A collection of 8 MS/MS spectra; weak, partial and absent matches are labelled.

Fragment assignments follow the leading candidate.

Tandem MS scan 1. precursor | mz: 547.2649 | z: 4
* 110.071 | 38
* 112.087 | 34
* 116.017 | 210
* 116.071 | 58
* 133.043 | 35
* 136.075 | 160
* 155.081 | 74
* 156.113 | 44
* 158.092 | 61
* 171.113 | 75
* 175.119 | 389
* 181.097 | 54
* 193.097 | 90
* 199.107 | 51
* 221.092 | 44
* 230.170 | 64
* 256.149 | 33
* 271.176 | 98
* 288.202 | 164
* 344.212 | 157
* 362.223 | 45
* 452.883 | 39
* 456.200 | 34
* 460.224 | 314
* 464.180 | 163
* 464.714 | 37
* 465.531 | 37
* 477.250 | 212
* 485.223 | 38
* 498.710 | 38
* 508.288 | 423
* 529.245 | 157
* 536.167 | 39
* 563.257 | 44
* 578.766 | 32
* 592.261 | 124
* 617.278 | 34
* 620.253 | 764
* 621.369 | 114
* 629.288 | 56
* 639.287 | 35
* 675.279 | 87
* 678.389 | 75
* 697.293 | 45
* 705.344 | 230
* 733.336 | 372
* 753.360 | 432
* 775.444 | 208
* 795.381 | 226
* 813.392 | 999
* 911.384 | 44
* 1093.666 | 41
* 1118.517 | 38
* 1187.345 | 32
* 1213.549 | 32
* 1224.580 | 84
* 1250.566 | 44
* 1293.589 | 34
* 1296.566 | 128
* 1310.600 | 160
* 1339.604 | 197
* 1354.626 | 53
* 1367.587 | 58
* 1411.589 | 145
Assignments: 175.119 = y1 +R | 288.202 = y2 +I | 508.288 = y4 +GY | 621.369 = y5 +L | 678.389 = y6 +G | 775.444 = y7 +P | 464.714 = y8++ +D[Cation:Ca] | 578.766 = y10++ +LD | 629.288 = y11++ +T | 1354.626 = y12 +P | 460.224 = b2 +[TMT6plex]-DD | 620.253 = b3 +C[Carbamidomethyl] | 733.336 = b4 +L | 1411.589 = b10 | 158.092 = y1-NH3 | 271.176 = y2-NH3 | 911.384 = y8-NH3 | 456.200 = y8-NH3++ | 592.261 = a3 | 705.344 = a4 | 155.081 = internal PG | 171.113 = internal GL | 181.097 = internal PT-H2O | 193.097 = internal GY-CO | 199.107 = internal PT | 221.092 = internal GY | 112.087 = immonium R-NH3 | 133.043 = immonium C(cam) | 136.075 = immonium Y | 230.170 = cleaved tag
Top hit: [TMT6plex]-DDC[Carbamidomethyl]LVPTLDDPGLGYIR with a calcium ion in place of two protons (+37.947 Da) (unlocalised) (90%)

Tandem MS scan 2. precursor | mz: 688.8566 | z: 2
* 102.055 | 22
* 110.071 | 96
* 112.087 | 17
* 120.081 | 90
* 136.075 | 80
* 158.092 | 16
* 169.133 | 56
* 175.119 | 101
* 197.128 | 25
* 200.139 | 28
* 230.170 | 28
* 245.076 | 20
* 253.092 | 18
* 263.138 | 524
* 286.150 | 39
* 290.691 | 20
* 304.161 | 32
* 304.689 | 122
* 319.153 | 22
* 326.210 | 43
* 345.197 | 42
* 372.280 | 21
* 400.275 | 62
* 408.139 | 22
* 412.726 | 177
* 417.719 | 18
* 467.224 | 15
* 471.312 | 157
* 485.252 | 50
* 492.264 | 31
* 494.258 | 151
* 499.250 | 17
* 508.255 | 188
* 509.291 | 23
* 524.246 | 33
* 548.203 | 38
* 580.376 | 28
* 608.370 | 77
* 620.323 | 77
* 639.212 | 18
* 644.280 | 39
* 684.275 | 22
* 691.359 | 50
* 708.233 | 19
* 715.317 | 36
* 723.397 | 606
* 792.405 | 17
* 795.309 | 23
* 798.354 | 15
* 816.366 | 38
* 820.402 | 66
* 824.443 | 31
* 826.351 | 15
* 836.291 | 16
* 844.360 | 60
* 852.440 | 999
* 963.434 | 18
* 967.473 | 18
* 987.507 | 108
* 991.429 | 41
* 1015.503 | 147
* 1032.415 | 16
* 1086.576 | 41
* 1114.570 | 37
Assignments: 263.138 = y2 +PF | 400.275 = b2 +[TMT6plex]-GI | 471.312 = b3 +A | 608.370 = b4 +H | 723.397 = b5 +D | 852.440 = b6 +E | 1015.503 = b7 +Y | 508.255 = b7++ | 1114.570 = b8 +V | 417.719 = b6-H2O++ | 499.250 = b7-H2O++ | 372.280 = a2 | 580.376 = a4 | 824.443 = a6 | 987.507 = a7 | 1086.576 = a8 | 169.133 = internal VP-CO | 197.128 = internal VP | 245.076 = internal DE | 253.092 = internal HD | 408.139 = internal DEY | 102.055 = immonium E | 110.071 = immonium H | 120.081 = immonium F | 136.075 = immonium Y | 230.170 = cleaved tag
Top hit: [TMT6plex]-GIAHDEYVPF (99%)
Formula: C62[13C]4H94N13[15N]O18; Share of listed intensity explained: 69%; Organism: Nematostella vectensis; Residues the ladder does not order: G1-I2, P9-F10

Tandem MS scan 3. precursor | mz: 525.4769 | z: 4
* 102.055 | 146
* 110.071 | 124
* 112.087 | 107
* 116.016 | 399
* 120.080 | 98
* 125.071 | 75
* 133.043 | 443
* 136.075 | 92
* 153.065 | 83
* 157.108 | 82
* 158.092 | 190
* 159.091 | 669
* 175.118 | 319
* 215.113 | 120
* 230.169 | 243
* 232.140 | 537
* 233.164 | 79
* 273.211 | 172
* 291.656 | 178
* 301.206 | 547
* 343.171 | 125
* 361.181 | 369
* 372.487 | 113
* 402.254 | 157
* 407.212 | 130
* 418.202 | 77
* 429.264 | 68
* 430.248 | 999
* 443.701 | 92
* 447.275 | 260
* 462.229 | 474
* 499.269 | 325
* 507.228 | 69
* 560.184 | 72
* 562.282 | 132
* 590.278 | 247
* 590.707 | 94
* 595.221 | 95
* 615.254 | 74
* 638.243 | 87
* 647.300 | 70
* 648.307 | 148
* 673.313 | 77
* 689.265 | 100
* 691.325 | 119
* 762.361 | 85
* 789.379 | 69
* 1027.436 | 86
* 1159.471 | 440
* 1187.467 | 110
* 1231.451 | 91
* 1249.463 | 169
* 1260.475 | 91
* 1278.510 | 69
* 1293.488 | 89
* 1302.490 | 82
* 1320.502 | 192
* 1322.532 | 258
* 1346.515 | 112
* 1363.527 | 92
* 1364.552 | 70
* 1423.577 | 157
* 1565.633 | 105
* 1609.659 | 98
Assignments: nothing assigned
Top hit: unassigned

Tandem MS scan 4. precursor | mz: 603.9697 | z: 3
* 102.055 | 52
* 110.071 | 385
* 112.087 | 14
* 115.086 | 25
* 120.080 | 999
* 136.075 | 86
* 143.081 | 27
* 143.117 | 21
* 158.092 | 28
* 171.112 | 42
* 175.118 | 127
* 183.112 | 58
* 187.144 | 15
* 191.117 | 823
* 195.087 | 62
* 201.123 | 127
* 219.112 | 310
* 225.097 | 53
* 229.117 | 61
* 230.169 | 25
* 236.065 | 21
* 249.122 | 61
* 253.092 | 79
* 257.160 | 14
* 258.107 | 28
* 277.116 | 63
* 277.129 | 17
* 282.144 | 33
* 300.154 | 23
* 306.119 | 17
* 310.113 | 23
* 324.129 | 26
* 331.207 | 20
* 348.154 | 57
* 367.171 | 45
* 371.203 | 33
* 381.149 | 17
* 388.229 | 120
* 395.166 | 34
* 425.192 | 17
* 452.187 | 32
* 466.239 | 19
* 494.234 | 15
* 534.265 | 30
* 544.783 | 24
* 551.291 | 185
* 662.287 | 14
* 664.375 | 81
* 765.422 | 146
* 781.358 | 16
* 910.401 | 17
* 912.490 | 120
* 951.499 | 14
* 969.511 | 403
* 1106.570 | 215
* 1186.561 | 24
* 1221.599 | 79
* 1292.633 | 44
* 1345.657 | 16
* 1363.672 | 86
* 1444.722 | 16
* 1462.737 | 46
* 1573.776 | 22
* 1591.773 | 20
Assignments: 175.118 = y1 +R | 331.207 = y3 +GV | 388.229 = y4 +G | 551.291 = y5 +Y | 664.375 = y6 +I | 765.422 = y7 +T | 912.490 = y8 +F | 969.511 = y9 +G | 1106.570 = y10 +H | 1221.599 = y11 +D | 1292.633 = y12 +A | 1363.672 = y13 +A | 1462.737 = y14 +V | 1591.773 = y15 +E | 219.112 = b2 +AF | 348.154 = b3 +E | 158.092 = y1-NH3 | 257.160 = y2-NH3 | 371.203 = y4-NH3 | 534.265 = y5-NH3 | 951.499 = y9-H2O | 544.783 = y10-H2O++ | 1345.657 = y13-H2O | 1444.722 = y14-H2O | 1573.776 = y15-H2O | 191.117 = a2 | 115.086 = internal AA-CO | 143.081 = internal AA | 143.117 = internal VA-CO | 171.112 = internal VA | 195.087 = internal HG | 201.123 = internal EV-CO | 225.097 = internal DH-CO | 229.117 = internal EV | 249.122 = internal FT | 253.092 = internal DH | 258.107 = internal AAD | 277.116 = internal FE | 282.144 = internal EVA-H2O | 300.154 = internal EVA | 310.113 = internal DHG | 324.129 = internal ADH | 381.149 = internal ADHG | 395.166 = internal AADH | 102.055 = immonium E | 110.071 = immonium H | 112.087 = immonium R-NH3 | 120.080 = immonium F | 136.075 = immonium Y
Top hit: AFEVAADHGFTIYGGVR (99%)
Formula: C83H120N22O24; Share of listed intensity explained: 94%; Organism: Nematostella vectensis; Residues the ladder does not order: A1-F2, G15-V16

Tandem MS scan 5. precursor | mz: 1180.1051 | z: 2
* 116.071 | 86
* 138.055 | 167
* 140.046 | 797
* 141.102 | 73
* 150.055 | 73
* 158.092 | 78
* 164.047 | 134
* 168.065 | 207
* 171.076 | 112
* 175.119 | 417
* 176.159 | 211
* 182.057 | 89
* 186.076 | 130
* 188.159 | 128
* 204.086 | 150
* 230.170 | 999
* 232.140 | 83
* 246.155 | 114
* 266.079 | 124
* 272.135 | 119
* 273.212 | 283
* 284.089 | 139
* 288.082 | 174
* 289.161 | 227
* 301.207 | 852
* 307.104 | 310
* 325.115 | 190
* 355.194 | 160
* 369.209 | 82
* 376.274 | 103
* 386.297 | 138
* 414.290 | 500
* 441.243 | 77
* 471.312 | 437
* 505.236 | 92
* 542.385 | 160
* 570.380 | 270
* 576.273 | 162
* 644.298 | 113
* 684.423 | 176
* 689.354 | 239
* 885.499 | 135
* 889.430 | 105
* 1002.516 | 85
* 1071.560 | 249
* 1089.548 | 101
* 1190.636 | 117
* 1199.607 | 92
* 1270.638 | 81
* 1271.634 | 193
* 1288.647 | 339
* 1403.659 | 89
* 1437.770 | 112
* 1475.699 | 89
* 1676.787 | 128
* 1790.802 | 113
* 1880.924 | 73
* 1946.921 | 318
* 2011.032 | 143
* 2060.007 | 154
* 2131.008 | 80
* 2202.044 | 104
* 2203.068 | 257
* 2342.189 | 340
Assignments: 175.119 = y1 +R | 289.161 = y2 +N | 505.236 = y4 +SE | 576.273 = y5 +A | 689.354 = y6 +L | 889.430 = y8 +AE | 1002.516 = y9 +L | 1089.548 = y10 +S | 1288.647 = y12 +QA | 301.207 = b1 +[TMT6plex]-A | 414.290 = b2 +I | 471.312 = b3 +G | 570.380 = b4 +V | 684.423 = b5 +N | 885.499 = b7 +SN | 1071.560 = b9 +AD | 158.092 = y1-NH3 | 272.135 = y2-NH3 | 273.212 = a1 | 386.297 = a2 | 542.385 = a4 | 230.170 = cleaved tag
Top hit: [TMT6plex]-AIGVNSNADQASLAELASENR (99%)
Formula: C94[13C]4H164N29[15N]O37; Share of listed intensity explained: 49%; Organism: Nematostella vectensis; Residues the ladder does not order: S6-N7, A8-D9, Q10-A11, A14-E15, S18-E19

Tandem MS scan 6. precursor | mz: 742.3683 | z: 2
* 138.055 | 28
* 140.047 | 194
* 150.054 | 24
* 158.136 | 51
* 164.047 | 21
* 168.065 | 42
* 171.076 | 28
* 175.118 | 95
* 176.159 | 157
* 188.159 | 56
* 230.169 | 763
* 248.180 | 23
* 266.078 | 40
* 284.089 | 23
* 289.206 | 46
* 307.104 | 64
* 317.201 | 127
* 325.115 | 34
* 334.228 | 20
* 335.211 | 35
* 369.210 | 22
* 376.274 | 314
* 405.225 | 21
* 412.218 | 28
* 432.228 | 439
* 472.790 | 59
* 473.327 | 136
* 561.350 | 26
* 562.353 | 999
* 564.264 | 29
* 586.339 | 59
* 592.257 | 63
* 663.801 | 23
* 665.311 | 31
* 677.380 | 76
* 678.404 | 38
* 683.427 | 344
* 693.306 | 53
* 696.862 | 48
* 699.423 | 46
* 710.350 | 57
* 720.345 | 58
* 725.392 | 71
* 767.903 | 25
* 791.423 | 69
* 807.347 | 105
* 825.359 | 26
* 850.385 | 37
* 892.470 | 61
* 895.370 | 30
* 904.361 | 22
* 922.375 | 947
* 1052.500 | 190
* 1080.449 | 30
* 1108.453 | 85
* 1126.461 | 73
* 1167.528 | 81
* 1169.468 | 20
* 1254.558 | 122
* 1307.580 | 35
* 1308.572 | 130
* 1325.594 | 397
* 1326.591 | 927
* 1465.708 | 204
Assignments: 376.274 = y1 +K[TMT6plex] | 562.353 = y2 +W | 677.380 = y3 +D | 791.423 = y4 +N | 892.470 = y5 +T | 1052.500 = y6 +C[Carbamidomethyl] | 1167.528 = y7 +D | 317.201 = b1 +[TMT6plex]-S | 432.228 = b2 +D | 592.257 = b3 +C[Carbamidomethyl] | 693.306 = b4 +T | 807.347 = b5 +N | 922.375 = b6 +D | 1108.453 = b7 +W | 904.361 = b6-H2O | 289.206 = a1 | 564.264 = a3 | 665.311 = a4 | 230.169 = cleaved tag
Top hit: [TMT6plex]-SDC[Carbamidomethyl]TNDWK[TMT6plex] (99%)
Formula: C57[13C]8H100N14[15N]2O21S; Share of listed intensity explained: 53%; Organism: Nematostella vectensis; Residues the ladder does not order: none

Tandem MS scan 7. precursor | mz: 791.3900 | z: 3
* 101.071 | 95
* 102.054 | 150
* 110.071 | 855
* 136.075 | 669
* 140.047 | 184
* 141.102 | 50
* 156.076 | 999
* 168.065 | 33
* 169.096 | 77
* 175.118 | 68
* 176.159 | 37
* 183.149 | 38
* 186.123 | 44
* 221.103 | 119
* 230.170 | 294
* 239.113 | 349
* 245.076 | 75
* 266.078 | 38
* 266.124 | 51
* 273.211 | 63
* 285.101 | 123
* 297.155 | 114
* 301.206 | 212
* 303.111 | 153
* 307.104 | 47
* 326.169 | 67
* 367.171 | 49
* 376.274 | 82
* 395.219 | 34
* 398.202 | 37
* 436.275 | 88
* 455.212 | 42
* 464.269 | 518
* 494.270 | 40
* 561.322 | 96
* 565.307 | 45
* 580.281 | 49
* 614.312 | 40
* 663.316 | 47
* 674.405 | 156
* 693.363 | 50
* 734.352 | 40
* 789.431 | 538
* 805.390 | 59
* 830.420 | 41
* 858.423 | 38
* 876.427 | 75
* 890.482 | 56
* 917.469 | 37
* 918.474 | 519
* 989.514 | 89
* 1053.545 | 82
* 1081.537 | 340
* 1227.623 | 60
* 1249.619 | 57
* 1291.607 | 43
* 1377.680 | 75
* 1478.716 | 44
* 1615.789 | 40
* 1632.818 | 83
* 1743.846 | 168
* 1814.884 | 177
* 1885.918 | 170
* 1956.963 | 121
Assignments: 156.076 = y1 +H | 303.111 = y2 +M[Oxidation] | 1291.607 = y12 | 301.206 = b1 +[TMT6plex]-A | 464.269 = b2 +Y | 561.322 = b3 +P | 674.405 = b4 +I | 789.431 = b5 +D | 918.474 = b6 +E | 1081.537 = b7 +Y | 1249.619 = b9 +PA | 1377.680 = b10 +Q | 1615.789 = b12 +TH | 1743.846 = b13 +Q | 1814.884 = b14 +A | 1885.918 = b15 +A | 1956.963 = b16 +A | 239.113 = y2-CH4SO | 285.101 = y2-H2O | 494.270 = y5-CH4SO | 565.307 = y6-CH4SO | 693.363 = y7-CH4SO | 830.420 = y8-CH4SO | 1227.623 = y12-CH4SO | 273.211 = a1 | 436.275 = a2 | 890.482 = a6 | 1053.545 = a7 | 141.102 = internal PA-CO | 169.096 = internal PA | 245.076 = internal DE | 266.124 = internal HQ | 297.155 = internal PAQ | 326.169 = internal PID | 367.171 = internal QTH | 398.202 = internal PAQT | 455.212 = internal PIDE | 663.316 = internal PAQTHQ | 101.071 = immonium Q | 102.054 = immonium E | 110.071 = immonium H | 136.075 = immonium Y | 230.170 = cleaved tag
Top hit: [TMT6plex]-AYPIDEYPAQTHQAAAIM[Oxidation]H (99%)
Formula: C103[13C]4H159N26[15N]O32S; Share of listed intensity explained: 86%; Organism: Nematostella vectensis; Residues the ladder does not order: P8-A9, T11-H12

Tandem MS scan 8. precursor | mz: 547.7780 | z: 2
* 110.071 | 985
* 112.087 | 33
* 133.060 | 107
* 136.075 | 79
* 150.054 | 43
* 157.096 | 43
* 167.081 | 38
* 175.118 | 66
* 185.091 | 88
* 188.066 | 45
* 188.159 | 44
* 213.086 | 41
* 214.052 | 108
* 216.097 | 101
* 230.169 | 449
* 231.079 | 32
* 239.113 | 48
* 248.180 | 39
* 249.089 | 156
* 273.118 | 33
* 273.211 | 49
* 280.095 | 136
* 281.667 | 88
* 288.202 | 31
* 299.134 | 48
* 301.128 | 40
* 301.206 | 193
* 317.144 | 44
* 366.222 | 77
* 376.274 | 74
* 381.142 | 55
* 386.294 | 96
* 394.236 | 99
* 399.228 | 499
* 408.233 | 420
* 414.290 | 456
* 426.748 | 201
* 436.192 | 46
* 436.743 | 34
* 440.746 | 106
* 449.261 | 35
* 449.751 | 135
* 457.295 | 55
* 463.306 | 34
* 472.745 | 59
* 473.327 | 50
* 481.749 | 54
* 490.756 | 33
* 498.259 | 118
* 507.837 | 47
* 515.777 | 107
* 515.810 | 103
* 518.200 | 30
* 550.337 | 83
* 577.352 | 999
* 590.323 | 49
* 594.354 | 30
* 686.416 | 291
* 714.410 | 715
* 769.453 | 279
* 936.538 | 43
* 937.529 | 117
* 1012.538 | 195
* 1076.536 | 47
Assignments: 133.060 = y1 +N | 280.095 = y2 +M[Oxidation] | 381.142 = y3 +T | 518.200 = y4 +H | 301.206 = b1 +[TMT6plex]-A | 414.290 = b2 +I | 577.352 = b3 +Y | 714.410 = b4 +H | 408.233 = b5++ +T | 481.749 = b6++ +M[Oxidation] | 216.097 = y2-CH4SO | 317.144 = y3-CH4SO | 399.228 = b5-H2O++ | 472.745 = b6-H2O++ | 273.211 = a1 | 386.294 = a2 | 686.416 = a4 | 515.777 = precursor-CH4SO++ | 231.079 = internal TM[Oxidation]-H2O | 239.113 = internal HT | 249.089 = internal TM[Oxidation] | 301.128 = internal YH | 110.071 = immonium H | 136.075 = immonium Y | 230.169 = cleaved tag
Top hit: [TMT6plex]-AIYHTM[Oxidation]N (98%)
Formula: C45[13C]4H76N11[15N]O14S; Share of listed intensity explained: 68%; Organism: Nematostella vectensis; Residues the ladder does not order: none

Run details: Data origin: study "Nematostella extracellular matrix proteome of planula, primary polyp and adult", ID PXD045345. In terms of species, the sample is from Nematostella vectensis. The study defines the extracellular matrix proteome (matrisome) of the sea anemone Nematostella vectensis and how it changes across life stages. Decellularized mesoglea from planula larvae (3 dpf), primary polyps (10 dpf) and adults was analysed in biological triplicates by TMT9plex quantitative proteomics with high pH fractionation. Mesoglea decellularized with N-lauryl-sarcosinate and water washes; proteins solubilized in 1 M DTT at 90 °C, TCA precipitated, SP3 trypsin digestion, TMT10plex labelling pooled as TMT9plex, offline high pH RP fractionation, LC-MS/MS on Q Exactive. The digest was prepared with trypsin. The mass spectrometer was Q Exactive.